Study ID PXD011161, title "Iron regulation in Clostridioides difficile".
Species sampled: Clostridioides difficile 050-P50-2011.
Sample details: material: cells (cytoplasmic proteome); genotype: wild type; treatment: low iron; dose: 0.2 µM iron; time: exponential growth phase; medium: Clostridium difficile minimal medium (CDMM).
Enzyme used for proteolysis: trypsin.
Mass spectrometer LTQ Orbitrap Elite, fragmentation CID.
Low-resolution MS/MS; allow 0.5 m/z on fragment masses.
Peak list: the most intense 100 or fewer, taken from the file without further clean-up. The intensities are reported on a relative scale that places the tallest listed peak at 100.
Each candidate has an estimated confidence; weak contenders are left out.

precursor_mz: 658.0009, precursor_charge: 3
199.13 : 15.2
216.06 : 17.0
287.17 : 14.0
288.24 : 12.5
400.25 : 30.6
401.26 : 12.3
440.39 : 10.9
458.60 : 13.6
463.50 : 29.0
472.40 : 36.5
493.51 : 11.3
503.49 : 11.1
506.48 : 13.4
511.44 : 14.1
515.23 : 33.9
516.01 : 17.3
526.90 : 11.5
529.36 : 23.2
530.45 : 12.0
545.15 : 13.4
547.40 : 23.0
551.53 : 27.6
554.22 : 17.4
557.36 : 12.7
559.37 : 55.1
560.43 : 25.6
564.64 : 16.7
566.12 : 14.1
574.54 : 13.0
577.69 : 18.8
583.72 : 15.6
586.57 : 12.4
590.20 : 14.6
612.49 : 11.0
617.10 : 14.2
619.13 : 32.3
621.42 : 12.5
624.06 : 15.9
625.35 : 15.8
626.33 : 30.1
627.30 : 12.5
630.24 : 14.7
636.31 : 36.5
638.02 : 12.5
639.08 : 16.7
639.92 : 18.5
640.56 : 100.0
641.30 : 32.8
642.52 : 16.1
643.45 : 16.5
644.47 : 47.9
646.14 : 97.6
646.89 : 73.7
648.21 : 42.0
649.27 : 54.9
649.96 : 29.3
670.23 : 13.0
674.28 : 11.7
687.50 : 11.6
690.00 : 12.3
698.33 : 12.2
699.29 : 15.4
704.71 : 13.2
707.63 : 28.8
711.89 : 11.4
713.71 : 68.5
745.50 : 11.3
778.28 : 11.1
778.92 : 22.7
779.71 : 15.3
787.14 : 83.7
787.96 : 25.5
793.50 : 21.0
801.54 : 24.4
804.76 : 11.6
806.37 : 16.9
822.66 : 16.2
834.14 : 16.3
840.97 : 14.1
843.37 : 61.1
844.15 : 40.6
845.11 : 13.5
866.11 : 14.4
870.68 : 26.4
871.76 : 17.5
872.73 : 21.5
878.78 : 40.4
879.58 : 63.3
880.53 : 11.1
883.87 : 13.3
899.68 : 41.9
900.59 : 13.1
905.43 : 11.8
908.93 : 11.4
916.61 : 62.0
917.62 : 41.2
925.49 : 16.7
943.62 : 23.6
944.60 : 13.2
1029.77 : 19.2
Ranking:
1) NTAIFNPNAIDNQGDVLR, probability 99%
Mods: none
Calculated mass: 1970.9810 Da
Precursor mass error: -0.1 ppm
Matched intensity: 33%
Cleavages seen: 11 of 17
Protein: Proline iminopeptidase (PIP), S33 family (CD630_19970, Q187V8)
Residues: 242-259
Species: Clostridioides difficile
Assignments: 559.37 is y(5) | 687.50 is y(6) | 801.54 is y(7) | 916.61 is y(8) | 515.23 is y(9)++ | 713.71 is y(13)++ | 787.14 is y(14)++ | 878.78 is y(16)++ | 216.06 is b(2) | 287.17 is b(3) | 400.25 is b(4) | 547.40 is b(5) | 943.62 is b(9) | 472.40 is b(9)++ | 586.57 is b(11)++ | 707.63 is b(13)++ | 793.50 is b(15)++ | 899.68 is b(17)++ | 199.13 is b(2)-NH3 | 643.45 is b(12)++ or b(6)-H2O | 843.37 is y(15)++ or b(16)++ | 560.43 is y(5) iso1 | 917.62 is y(8) iso1 | 944.60 is b(9) iso1